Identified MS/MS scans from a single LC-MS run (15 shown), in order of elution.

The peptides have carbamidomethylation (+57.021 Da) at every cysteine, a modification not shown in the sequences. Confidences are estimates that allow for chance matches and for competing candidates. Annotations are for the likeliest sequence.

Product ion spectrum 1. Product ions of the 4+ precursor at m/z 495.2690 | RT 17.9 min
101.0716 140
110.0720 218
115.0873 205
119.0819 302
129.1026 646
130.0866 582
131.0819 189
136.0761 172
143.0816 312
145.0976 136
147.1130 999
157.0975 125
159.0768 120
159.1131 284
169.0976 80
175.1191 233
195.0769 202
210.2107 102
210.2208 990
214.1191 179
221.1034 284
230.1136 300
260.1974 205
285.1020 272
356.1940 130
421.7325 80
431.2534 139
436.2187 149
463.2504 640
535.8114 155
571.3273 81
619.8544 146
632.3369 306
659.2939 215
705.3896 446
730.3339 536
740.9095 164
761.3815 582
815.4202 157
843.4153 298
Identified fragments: 175.1191 (y1) | 535.8114 (y9 2+) | 571.3273 (y10 2+) | 619.8544 (y11 2+) | 705.3896 (y14 2+) | 740.9095 (y15 2+) | 143.0816 (b2) | 214.1191 (b3) | 356.1940 (b5) | 115.0873 (a2) | 101.0716 (Q immonium)
Top candidate: AAAAAAAAGGGPASTQRPTKPR (prob. 90%)
PTMs: none | Bonds covered: 9 of 21 | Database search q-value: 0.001 | Order not shown by the fragments: S14-P21

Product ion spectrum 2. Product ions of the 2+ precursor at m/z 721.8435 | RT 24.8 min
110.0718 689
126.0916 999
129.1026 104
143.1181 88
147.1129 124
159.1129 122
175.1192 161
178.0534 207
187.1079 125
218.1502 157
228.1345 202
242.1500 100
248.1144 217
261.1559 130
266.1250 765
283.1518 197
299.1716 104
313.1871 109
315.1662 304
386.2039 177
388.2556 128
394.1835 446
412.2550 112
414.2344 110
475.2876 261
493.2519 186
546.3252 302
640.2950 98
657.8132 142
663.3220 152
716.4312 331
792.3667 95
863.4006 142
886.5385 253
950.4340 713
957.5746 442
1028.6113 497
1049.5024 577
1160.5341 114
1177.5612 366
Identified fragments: 175.1192 (y1) | 663.3220 (y6) | 792.3667 (y7) | 863.4006 (y8) | 950.4340 (y9) | 1049.5024 (y10) | 1177.5612 (y11) | 657.8132 (y12 2+) | 266.1250 (b3) | 394.1835 (b4) | 493.2519 (b5) | 1160.5341 (y11-NH3) | 248.1144 (b3-H2O) | 159.1129 (internal VS-CO) | 187.1079 (internal VS) | 228.1345 (internal QV) | 315.1662 (internal QVS) | 386.2039 (internal QVSA) | 110.0718 (H immonium)
Top candidate: AGHQVSAESWGTGR (prob. 99%)
PTMs: none | Bonds covered: 8 of 13 | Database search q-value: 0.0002 | Order not shown by the fragments: A1-G2, S9-G13

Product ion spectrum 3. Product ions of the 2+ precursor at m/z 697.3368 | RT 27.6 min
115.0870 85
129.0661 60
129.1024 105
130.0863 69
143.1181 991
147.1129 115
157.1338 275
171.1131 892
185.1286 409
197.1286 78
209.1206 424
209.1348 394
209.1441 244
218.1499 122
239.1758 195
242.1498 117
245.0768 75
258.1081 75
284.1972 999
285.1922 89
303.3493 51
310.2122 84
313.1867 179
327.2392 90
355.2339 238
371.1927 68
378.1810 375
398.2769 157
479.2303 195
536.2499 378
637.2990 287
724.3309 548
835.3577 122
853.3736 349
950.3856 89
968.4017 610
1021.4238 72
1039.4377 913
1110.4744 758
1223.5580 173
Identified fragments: 147.1129 (y1) | 218.1499 (y2) | 378.1810 (y3) | 479.2303 (y4) | 536.2499 (y5) | 637.2990 (y6) | 724.3309 (y7) | 853.3736 (y8) | 968.4017 (y9) | 1039.4377 (y10) | 1110.4744 (y11) | 1223.5580 (y12) | 171.1131 (b2) | 284.1972 (b3) | 355.2339 (b4) | 129.1024 (y1-H2O) | 130.0863 (y1-NH3) | 835.3577 (y8-H2O) | 950.3856 (y9-H2O) | 1021.4238 (y10-H2O) | 143.1181 (a2) | 327.2392 (a4) | 157.1338 (internal LA-CO) | 185.1286 (internal LA) | 245.0768 (internal DE) | 258.1081 (internal AAD) | 371.1927 (internal LAAD)
Top candidate: GILAADESTGTCAK (prob. 99%)
PTMs: only the fixed ones | Bonds covered: 12 of 13 | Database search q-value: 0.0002 | Order not shown by the fragments: G1-I2

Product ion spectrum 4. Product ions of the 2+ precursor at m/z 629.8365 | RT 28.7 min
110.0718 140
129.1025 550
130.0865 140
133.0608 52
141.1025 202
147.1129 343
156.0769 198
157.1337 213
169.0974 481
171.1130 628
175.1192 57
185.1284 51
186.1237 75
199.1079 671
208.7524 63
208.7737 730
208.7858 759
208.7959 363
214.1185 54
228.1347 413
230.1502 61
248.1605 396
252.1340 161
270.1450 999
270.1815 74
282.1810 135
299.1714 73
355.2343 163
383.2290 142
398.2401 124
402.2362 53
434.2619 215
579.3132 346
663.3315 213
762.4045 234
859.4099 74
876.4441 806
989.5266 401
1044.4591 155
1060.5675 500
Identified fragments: 147.1129 (y1) | 248.1605 (y2) | 434.2619 (y4) | 663.3315 (y6) | 762.4045 (y7) | 876.4441 (y8) | 989.5266 (y9) | 1060.5675 (y10) | 579.3132 (y11 2+) | 199.1079 (b2) | 270.1450 (b3) | 383.2290 (b4) | 129.1025 (y1-H2O) | 130.0865 (y1-NH3) | 230.1502 (y2-H2O) | 859.4099 (y8-NH3) | 252.1340 (b3-H2O) | 171.1130 (a2) | 355.2343 (a4) | 141.1025 (internal PA-CO) | 157.1337 (internal AI-CO) | 169.0974 (internal PA) | 185.1284 (internal AI) | 186.1237 (internal NV-CO) | 214.1185 (internal NV) | 228.1347 (internal IN) | 282.1810 (internal PAI) | 299.1714 (internal AIN) | 398.2401 (internal AINV)
Top candidate: TPAINVNDSVTK (prob. 99%)
PTMs: none | Bonds covered: 9 of 11 | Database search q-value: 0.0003 | Order not shown by the fragments: N7-D8, S9-V10

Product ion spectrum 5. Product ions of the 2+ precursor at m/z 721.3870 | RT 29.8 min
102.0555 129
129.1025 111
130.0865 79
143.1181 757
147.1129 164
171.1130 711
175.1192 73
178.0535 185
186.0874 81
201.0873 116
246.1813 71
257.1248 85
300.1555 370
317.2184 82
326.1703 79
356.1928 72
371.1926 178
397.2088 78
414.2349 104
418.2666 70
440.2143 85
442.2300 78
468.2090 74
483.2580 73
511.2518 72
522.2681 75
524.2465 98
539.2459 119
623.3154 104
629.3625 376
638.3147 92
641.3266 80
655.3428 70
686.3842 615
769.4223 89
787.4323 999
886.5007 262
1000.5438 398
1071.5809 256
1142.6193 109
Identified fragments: 147.1129 (y1) | 246.1813 (y2) | 317.2184 (y3) | 418.2666 (y4) | 629.3625 (y7) | 686.3842 (y8) | 787.4323 (y9) | 886.5007 (y10) | 1000.5438 (y11) | 1071.5809 (y12) | 1142.6193 (y13) | 171.1130 (b2) | 300.1555 (b3) | 371.1926 (b4) | 442.2300 (b5) | 655.3428 (b7) | 129.1025 (y1-H2O) | 130.0865 (y1-NH3) | 769.4223 (y9-H2O) | 539.2459 (b6-NH3) | 638.3147 (b7-NH3) | 143.1181 (a2) | 414.2349 (a5) | 186.0874 (internal AN) | 201.0873 (internal EA) | 257.1248 (internal AAN) | 356.1928 (internal AANV) | 483.2580 (internal PGGTAV) | 102.0555 (E immonium)
Top candidate: GLEAANVTGPGGTAVK (prob. 99%)
PTMs: none | Bonds covered: 12 of 15 | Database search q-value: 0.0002 | Order not shown by the fragments: G1-L2, P10-G12

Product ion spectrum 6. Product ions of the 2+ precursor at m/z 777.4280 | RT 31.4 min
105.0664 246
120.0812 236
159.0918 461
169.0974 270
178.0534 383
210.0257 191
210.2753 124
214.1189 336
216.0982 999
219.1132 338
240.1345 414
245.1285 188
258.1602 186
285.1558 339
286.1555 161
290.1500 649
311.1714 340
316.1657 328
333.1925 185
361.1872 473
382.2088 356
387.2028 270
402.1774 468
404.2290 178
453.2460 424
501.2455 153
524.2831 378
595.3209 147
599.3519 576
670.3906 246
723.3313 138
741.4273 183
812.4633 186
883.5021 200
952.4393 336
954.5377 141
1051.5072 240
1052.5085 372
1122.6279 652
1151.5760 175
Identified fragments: 599.3519 (y7) | 670.3906 (y8) | 741.4273 (y9) | 812.4633 (y10) | 883.5021 (y11) | 954.5377 (y12) | 1122.6279 (y14) | 219.1132 (b2) | 290.1500 (b3) | 361.1872 (b4) | 333.1925 (a4) | 214.1189 (internal AAA) | 240.1345 (internal AAP) | 285.1558 (internal AAAA) | 311.1714 (internal AAAP) | 382.2088 (internal PAAAA) | 453.2460 (internal PAAAAA) | 120.0812 (F immonium)
Top candidate: FAAAAPAAAAAAPAAAAAK (prob. 99%)
PTMs: none | Bonds covered: 10 of 18 | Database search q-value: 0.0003 | Order not shown by the fragments: F1-A2, P6-A7, P13-K19

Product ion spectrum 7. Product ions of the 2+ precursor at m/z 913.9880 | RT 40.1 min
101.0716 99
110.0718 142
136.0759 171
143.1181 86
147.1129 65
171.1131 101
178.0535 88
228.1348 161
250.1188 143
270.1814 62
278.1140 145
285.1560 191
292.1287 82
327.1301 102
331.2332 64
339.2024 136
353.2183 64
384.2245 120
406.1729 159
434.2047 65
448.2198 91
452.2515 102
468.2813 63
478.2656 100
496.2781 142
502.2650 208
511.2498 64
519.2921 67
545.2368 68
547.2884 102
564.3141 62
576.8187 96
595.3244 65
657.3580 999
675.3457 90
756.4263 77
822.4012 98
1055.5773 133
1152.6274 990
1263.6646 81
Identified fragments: 147.1129 (y1) | 331.2332 (y3) | 657.3580 (y7) | 756.4263 (y8) | 1055.5773 (y11) | 1152.6274 (y12) | 576.8187 (y12 2+) | 270.1814 (b3) | 384.2245 (b4) | 547.2884 (b5) | 675.3457 (b6) | 1263.6646 (y13-NH3) | 519.2921 (a5) | 143.1181 (internal GI-CO) | 171.1131 (internal GI) | 228.1348 (internal IN) | 250.1188 (internal NY-CO) | 278.1140 (internal NY) | 285.1560 (internal GIN) | 292.1287 (internal YQ) | 327.1301 (internal PGGD) | 406.1729 (internal NYQ) | 448.2198 (internal GINY) | 496.2781 (internal PPTTV) | 511.2498 (internal PGGDLA) | 101.0716 (Q immonium) | 136.0759 (Y immonium)
Top candidate: VGINYQPPTTVPGGDLAK (prob. 99%)
PTMs: none | Bonds covered: 9 of 17 | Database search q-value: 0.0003 | Order not shown by the fragments: V1-I3, P8-T10, P12-D15, L16-A17

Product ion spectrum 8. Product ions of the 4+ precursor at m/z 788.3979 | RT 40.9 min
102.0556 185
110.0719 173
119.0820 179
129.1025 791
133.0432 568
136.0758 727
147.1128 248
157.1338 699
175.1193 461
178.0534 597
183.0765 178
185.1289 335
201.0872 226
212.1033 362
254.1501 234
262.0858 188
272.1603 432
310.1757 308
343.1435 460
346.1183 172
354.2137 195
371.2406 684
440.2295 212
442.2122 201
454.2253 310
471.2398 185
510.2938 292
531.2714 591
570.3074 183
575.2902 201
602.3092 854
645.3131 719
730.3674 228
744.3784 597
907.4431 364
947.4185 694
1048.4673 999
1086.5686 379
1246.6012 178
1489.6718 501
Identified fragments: 175.1193 (y1) | 371.2406 (y3) | 531.2714 (y4) | 602.3092 (y5) | 730.3674 (y6) | 947.4185 (y8) | 1048.4673 (y9) | 1489.6718 (y13) | 185.1289 (b2) | 645.3131 (b6) | 744.3784 (b7) | 907.4431 (b8) | 454.2253 (b8 2+) | 575.2902 (b10 2+) | 354.2137 (y3-NH3) | 157.1338 (a2) | 212.1033 (internal PN) | 254.1501 (internal GTL-H2O) | 262.0858 (internal TC) | 272.1603 (internal GTL) | 343.1435 (internal PNM) | 346.1183 (internal CGQ) | 442.2122 (internal PNMV) | 471.2398 (internal KPNM) | 102.0556 (E immonium) | 110.0719 (H immonium) | 133.0432 (C(cam) immonium) | 136.0758 (Y immonium)
Top candidate: ALADHHVYLEGTLLKPNMVTCGQACPVR (prob. 90%)
PTMs: only the fixed ones | Bonds covered: 13 of 27 | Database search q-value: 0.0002 | Order not shown by the fragments: A1-L2, A3-H6, L9-E10, G11-K15, P16-V19, C21-G22, P26-V27

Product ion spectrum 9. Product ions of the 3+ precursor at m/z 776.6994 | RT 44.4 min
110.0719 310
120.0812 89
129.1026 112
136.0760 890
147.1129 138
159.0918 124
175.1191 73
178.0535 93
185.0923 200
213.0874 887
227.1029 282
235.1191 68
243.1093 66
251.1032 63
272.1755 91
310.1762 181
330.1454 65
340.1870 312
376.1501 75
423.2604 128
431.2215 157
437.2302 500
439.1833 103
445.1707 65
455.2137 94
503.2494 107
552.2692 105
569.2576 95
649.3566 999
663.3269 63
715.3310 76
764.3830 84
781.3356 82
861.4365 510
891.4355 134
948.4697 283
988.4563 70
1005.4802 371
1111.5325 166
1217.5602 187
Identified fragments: 147.1129 (y1) | 310.1762 (y2) | 423.2604 (y3) | 649.3566 (y5) | 764.3830 (y6) | 861.4365 (y7) | 431.2215 (y7 2+) | 948.4697 (y8) | 1111.5325 (y9) | 437.2302 (b3) | 663.3269 (b5) | 891.4355 (b7) | 1005.4802 (b8) | 1217.5602 (b10) | 129.1026 (y1-H2O) | 988.4563 (b8-NH3) | 272.1755 (a2) | 185.0923 (internal SP) | 213.0874 (internal PD) | 227.1029 (internal PE) | 235.1191 (internal HP) | 251.1032 (internal YS) | 340.1870 (internal PEI) | 376.1501 (internal PDY) | 439.1833 (internal PDPE) | 455.2137 (internal PEID) | 503.2494 (internal PELY) | 552.2692 (internal PDPEL) | 569.2576 (internal PEIDN) | 715.3310 (internal PDPELY) | 110.0719 (H immonium) | 136.0760 (Y immonium) | 159.0918 (W immonium)
Top candidate: WIHPEIDNPDYSPDPELYK (prob. 99%)
PTMs: none | Bonds covered: 12 of 18 | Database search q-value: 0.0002 | Order not shown by the fragments: W1-H3, P4-E5, I6-D7, P9-D10, P15-E16

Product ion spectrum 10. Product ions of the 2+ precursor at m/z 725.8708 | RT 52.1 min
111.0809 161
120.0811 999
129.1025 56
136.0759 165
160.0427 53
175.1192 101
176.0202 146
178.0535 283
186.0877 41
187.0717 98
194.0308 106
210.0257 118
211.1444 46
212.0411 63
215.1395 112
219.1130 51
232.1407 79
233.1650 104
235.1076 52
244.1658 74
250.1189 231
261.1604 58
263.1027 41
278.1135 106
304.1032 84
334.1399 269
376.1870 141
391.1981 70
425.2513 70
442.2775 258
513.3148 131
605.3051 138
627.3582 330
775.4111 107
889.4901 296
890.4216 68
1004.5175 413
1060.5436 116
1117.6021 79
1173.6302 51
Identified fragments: 175.1192 (y1) | 232.1407 (y2) | 442.2775 (y4) | 513.3148 (y5) | 627.3582 (y6) | 889.4901 (y8) | 1004.5175 (y9) | 1117.6021 (y10) | 187.0717 (b2) | 334.1399 (b3) | 425.2513 (y4-NH3) | 186.0877 (internal NA) | 211.1444 (internal PI) | 233.1650 (internal FL-CO) | 235.1076 (internal DF-CO) | 261.1604 (internal FL) | 263.1027 (internal DF) | 376.1870 (internal DFL) | 120.0811 (F immonium) | 136.0759 (Y immonium)
Top candidate: ADFLDYVNAPIGR (prob. 99%)
PTMs: none | Bonds covered: 9 of 12 | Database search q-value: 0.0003 | Order not shown by the fragments: A1-D2, Y6-V7, P10-I11

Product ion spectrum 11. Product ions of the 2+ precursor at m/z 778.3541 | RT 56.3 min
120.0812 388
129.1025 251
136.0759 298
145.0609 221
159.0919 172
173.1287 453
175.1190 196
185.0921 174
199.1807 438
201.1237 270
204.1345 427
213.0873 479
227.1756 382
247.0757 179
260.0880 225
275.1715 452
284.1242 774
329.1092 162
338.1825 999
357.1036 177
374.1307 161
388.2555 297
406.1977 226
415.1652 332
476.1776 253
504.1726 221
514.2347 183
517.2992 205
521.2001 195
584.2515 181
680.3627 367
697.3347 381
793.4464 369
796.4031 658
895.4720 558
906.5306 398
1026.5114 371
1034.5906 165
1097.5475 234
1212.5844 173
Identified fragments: 175.1190 (y1) | 338.1825 (y2) | 584.2515 (y4) | 697.3347 (y5) | 796.4031 (y6) | 895.4720 (y7) | 1026.5114 (y8) | 1097.5475 (y9) | 1212.5844 (y10) | 247.0757 (b2) | 284.1242 (internal PDA) | 415.1652 (internal PDAM) | 514.2347 (internal PDAMV) | 136.0759 (Y immonium)
Top candidate: MDPDAMVVLMDYR (prob. 99%)
PTMs: none | Bonds covered: 10 of 12 | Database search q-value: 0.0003 | Order not shown by the fragments: M1-D2, M10-D11
Further peaks fit a co-eluting peptide: SGDNFQLLYELAGK, 2+, precursor 777.90. Ions: 145.0609 (b2) | 204.1345 (y2) | 260.0880 (b3) | 275.1715 (y3) | 374.1307 (b4) | 388.2555 (y4) | 517.2992 (y5) | 521.2001 (b5) | 680.3627 (y6) | 793.4464 (y7) | 906.5306 (y8) | 1034.5906 (y9)

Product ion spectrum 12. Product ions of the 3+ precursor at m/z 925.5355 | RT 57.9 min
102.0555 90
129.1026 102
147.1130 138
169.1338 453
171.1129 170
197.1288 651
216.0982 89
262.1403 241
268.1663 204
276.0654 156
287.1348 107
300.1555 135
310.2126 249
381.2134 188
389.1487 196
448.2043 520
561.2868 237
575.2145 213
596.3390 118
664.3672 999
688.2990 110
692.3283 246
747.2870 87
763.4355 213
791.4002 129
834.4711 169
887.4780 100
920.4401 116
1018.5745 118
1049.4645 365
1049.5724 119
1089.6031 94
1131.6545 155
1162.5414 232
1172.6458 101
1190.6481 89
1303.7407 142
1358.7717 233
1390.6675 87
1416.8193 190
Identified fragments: 147.1130 (y1) | 381.2134 (y3) | 664.3672 (y6) | 763.4355 (y7) | 834.4711 (y8) | 1049.5724 (y10) | 1358.7717 (y13) | 1089.6031 (b12) | 1190.6481 (b13) | 1303.7407 (b14) | 1416.8193 (b15) | 129.1026 (y1-H2O) | 268.1663 (b3-H2O) | 1172.6458 (b13-H2O) | 287.1348 (internal SQA) | 310.2126 (internal PVI) | 596.3390 (internal PVISQA)
Top candidate: VSVPVIGGHSGVTIIPVISQAVPSVSFK (prob. 90%)
PTMs: none | Bonds covered: 10 of 27 | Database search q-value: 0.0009 | Order not shown by the fragments: V1-V12, P16-I18, S19-Q20, P23-V25, S26-F27

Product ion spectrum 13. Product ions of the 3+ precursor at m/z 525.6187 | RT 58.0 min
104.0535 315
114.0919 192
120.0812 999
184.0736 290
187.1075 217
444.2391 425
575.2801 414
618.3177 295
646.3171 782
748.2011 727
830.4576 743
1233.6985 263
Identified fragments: 830.4576 (y8) | 444.2391 (b4) | 575.2801 (b5) | 646.3171 (b6) | 618.3177 (a6) | 104.0535 (M immonium)
Top candidate: RGVMMAVDAVVDALK (prob. 90%)
PTMs: none | Bonds covered: 4 of 14 | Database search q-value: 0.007 | Order not shown by the fragments: R1-M4, D8-K15

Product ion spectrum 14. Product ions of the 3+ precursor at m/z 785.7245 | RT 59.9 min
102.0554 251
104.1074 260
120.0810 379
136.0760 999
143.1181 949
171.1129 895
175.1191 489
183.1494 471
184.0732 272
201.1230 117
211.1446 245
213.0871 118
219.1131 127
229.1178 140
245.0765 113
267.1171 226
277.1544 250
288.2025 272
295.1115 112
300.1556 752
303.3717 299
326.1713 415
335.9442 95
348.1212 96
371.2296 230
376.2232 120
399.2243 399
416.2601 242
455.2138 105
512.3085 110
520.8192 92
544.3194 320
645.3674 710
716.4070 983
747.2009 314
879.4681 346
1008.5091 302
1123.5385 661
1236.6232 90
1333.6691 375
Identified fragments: 175.1191 (y1) | 288.2025 (y2) | 416.2601 (y3) | 544.3194 (y4) | 645.3674 (y5) | 716.4070 (y6) | 879.4681 (y7) | 1008.5091 (y8) | 1123.5385 (y9) | 1236.6232 (y10) | 1333.6691 (y11) | 171.1129 (b2) | 300.1556 (b3) | 399.2243 (b4) | 512.3085 (b5) | 143.1181 (a2) | 371.2296 (a4) | 183.1494 (internal PI-CO) | 201.1230 (internal EV-CO) | 211.1446 (internal PI) | 213.0871 (internal DP) | 229.1178 (internal EV) | 245.0765 (internal DE) | 267.1171 (internal YM-CO) | 277.1544 (internal LY) | 295.1115 (internal YM) | 326.1713 (internal DPI) | 348.1212 (internal MTD) | 376.2232 (internal VLY) | 455.2138 (internal PIDE) | 102.0554 (E immonium) | 136.0760 (Y immonium)
Top candidate: GLEVLYMTDPIDEYATQQLR (prob. 99%)
PTMs: none | Bonds covered: 15 of 19 | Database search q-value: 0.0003 | Order not shown by the fragments: G1-L2, Y6-D9

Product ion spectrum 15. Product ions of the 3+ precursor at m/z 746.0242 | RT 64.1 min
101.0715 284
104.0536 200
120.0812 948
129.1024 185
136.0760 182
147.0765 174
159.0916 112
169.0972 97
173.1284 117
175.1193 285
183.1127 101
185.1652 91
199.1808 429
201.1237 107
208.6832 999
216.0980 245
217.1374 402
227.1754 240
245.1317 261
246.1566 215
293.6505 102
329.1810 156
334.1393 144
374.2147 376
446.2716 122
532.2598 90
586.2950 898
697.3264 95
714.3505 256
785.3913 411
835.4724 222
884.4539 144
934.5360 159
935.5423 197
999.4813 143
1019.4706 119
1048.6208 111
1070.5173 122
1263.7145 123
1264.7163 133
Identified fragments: 175.1193 (y1) | 246.1566 (y2) | 374.2147 (y3) | 586.2950 (y5) | 293.6505 (y5 2+) | 714.3505 (y6) | 785.3913 (y7) | 884.4539 (y8) | 999.4813 (y9) | 1070.5173 (y10) | 245.1317 (b2) | 532.2598 (b5) | 1019.4706 (b9) | 697.3264 (y6-NH3) | 217.1374 (a2) | 334.1393 (internal FAD) | 101.0715 (Q immonium) | 104.0536 (M immonium) | 120.0812 (F immonium)
Top candidate: MLVGMVDCIFADVAQPDQAR (prob. 99%)
PTMs: only the fixed ones | Bonds covered: 12 of 19 | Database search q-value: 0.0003 | Order not shown by the fragments: M1-L2, V3-M5, V6-I9, P16-D17

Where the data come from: Source organism: Macrostomum lignano. The sample was digested using trypsin. The measurements used Q Exactive as the mass spectrometer and HCD for fragmentation.